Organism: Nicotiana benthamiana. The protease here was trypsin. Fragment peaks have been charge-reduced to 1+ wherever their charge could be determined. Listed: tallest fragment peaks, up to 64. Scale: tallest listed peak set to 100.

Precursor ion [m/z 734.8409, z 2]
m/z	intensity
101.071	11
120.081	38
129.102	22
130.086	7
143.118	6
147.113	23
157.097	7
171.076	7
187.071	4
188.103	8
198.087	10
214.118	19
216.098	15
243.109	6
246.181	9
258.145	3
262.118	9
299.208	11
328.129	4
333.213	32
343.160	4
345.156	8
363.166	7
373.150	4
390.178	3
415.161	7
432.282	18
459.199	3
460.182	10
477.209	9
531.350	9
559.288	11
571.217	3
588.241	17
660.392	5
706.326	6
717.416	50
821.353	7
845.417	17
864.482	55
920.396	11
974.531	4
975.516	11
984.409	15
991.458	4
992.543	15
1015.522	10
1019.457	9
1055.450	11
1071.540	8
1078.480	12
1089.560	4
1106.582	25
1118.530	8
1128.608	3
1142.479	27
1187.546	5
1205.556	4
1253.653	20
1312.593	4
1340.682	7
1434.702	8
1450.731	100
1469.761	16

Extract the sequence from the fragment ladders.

A neutral mass of 1467.667 Da follows from the precursor at m/z 734.8409 with charge 2+.

y series, read from the C-terminus, beginning at water plus a proton (19.018):
y1 147.113: +128.095 = K
y(n) 559.288: +412.175 = a stretch that the mass alone does not identify
y(n) 706.326: +147.038 = M(+15.99)
y(n) 821.353: +115.027 = D
y(n) 984.409: +163.056 = Y
y(n) 1055.450: +71.041 = A
y(n) 1142.479: +87.029 = S
y(n) 1312.593: +170.114 = a gap, perhaps A + V, or G + L/I
Intact peptide (MH+) less the final y ion: 156.08 = a gap, perhaps R, or G + V

Starting from a proton (1.007), the b series reads from the N-terminus:
b(n) 157.097: +156.090 = a gap, perhaps R, or G + V
b(n) 214.118: +57.021 = G

Joining the ladders at b 214.118 and y 1142.479: 113.08 = L/I

From these steps alone: <156.090>GLSAYDM(+15.99)<412.175>K. Leu and Ile weigh the same, so both are written L.

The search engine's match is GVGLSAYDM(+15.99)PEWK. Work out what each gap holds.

The gap of 156.090 is GV, calculated 156.090.
The gap of 412.175 is PEW, calculated 412.175.
Its calculated mass is 1467.670 Da, and the precursor gives 1467.667.

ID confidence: 99%
Fragment ions: {"a2": 129.10, "y1-NH3": 130.09, "y1": 147.11, "b2": 157.10, "b3": 214.12, "y4": 559.29, "y5": 706.33, "y6": 821.35, "y7": 984.41, "y8-CH4SO": 991.46, "y8": 1055.45, "y9-CH4SO": 1078.48, "y9": 1142.48, "y11": 1312.59}